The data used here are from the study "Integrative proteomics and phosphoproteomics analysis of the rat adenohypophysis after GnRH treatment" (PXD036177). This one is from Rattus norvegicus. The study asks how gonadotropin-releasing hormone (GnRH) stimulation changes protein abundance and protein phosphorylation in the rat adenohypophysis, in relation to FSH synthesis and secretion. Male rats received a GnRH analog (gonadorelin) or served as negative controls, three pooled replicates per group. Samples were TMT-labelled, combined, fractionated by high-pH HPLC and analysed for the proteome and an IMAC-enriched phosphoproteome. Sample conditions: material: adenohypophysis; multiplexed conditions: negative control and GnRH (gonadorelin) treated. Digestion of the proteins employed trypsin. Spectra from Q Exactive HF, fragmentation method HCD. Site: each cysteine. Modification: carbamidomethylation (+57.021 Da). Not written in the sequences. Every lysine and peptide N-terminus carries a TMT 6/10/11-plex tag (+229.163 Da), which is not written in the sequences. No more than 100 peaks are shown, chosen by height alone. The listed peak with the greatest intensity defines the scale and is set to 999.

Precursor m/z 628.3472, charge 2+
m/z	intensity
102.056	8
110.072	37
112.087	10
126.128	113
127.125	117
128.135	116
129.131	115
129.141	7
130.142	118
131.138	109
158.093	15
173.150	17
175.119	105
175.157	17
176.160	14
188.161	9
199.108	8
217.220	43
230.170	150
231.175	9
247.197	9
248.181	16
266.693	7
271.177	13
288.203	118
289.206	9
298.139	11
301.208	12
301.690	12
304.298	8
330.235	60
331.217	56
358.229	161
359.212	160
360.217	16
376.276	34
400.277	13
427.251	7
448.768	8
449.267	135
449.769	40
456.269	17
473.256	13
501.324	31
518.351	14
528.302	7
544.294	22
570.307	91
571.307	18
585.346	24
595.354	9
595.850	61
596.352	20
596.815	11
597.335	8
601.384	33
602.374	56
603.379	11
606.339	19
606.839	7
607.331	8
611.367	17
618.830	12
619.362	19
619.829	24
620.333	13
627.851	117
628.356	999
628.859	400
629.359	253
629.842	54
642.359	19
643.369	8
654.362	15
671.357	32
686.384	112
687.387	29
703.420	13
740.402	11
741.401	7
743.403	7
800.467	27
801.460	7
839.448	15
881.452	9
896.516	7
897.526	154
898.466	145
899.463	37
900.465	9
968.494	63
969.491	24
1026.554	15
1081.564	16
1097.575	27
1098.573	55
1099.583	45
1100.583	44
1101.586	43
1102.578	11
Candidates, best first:
  QPDTPAELR [0.99]
Modified residues: only the fixed ones
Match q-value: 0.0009
Source protein: Maleylacetoacetate isomerase (Gstz1, P57113)
Residues: 207-215
Taxon: Rattus norvegicus
Residues the ladder does not order: P2-D3, P5-A6
Assignments: immonium E = 102.06, immonium R-NH3 = 112.09, reporter = 126.13, reporter = 127.13, reporter = 128.14, reporter = 129.13, reporter = 129.14, reporter = 130.14, reporter = 131.14, y1-NH3 = 158.09, y1 = 175.12, whole tag = 230.17, whole tag iso1 = 231.18, y2-NH3 = 271.18, y2 = 288.20, y2 iso1 = 289.21, internal PAE = 298.14, a1 = 330.24, b1 = 358.23, b3 = 570.31, b3 iso1 = 571.31, precursor-NH3²⁺ = 619.83, precursor-NH3²⁺ iso1 = 620.33, b4 = 671.36, y6 = 686.38, y6 iso1 = 687.39, b6 = 839.45, y8 = 898.47, y8 iso1 = 899.46, y8 iso2 = 900.47, b7 = 968.49, b7 iso1 = 969.49, b8 = 1081.56